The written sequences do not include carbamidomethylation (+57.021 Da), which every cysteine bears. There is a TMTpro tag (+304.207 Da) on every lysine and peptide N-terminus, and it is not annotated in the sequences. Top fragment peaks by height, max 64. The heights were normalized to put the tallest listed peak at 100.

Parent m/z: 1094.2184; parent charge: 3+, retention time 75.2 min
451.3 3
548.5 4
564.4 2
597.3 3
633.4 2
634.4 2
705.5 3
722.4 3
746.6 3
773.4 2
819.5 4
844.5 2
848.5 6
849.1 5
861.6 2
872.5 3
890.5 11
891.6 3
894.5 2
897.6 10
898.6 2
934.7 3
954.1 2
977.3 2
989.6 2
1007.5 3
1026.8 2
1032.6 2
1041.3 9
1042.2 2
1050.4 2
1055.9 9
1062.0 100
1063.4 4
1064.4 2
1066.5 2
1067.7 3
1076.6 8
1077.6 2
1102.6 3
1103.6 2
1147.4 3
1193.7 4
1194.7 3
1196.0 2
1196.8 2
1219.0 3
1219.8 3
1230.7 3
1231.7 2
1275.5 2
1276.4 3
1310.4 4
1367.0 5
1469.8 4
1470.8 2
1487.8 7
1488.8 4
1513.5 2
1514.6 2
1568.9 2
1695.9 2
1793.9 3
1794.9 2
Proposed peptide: SEIANAPDGAGSLPCTELPHDLS(+79.97)LK (0.98)
Error: -0.3 ppm
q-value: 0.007
Protein match: Reticulon-4 (RTN4, Q9NQC3)
Species: Homo sapiens
Measured neutral mass: 3279.633 Da
Order not fixed by the main ion series: S1-I3, P7-D8, G9-A10, G11-L13, P14-L18, P19-D21, L22-S23
Fragment assignments:
451.3,y1
548.5,y7-H3PO4 2+
564.4,y2
597.3,y7 2+
633.4,y3-H3PO4
634.4,b3
705.5,b4
746.6,y4-H3PO4
819.5,b5
844.5,y4
848.5,y12-H3PO4 2+
861.6,y5-H3PO4
872.5,b6-H2O
890.5,b6
891.6,b6 M+1
897.6,y12 2+
1041.3,y17-H3PO4 2+
1062.0,p-H3PO4 3+
1102.6,b8
1103.6,b8 M+1
1193.7,y7
1194.7,y7 M+1
1219.0,b21 2+
1230.7,b10
1310.4,b23-H3PO4 2+
1367.0,b24-H3PO4 2+
1469.8,b13-H2O
1487.8,b13
1488.8,b13 M+1
1695.9,y12-H3PO4
1793.9,y12
1794.9,y12 M+1

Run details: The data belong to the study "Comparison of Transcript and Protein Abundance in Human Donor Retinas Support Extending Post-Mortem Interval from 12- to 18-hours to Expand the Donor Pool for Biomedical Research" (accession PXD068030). The origin of the sample is Homo sapiens. Recorded for this sample: material: retina (macular punch inferior to fovea); mixed in multiplex: post-mortem interval 12 h and 18 h, 7 donors; fraction: high pH fraction 21% acetonitrile. enzyme=trypsin. Acquisition details: instrument Orbitrap Eclipse, fragmentation CID. MS2 resolution: low (0.5 m/z tolerance).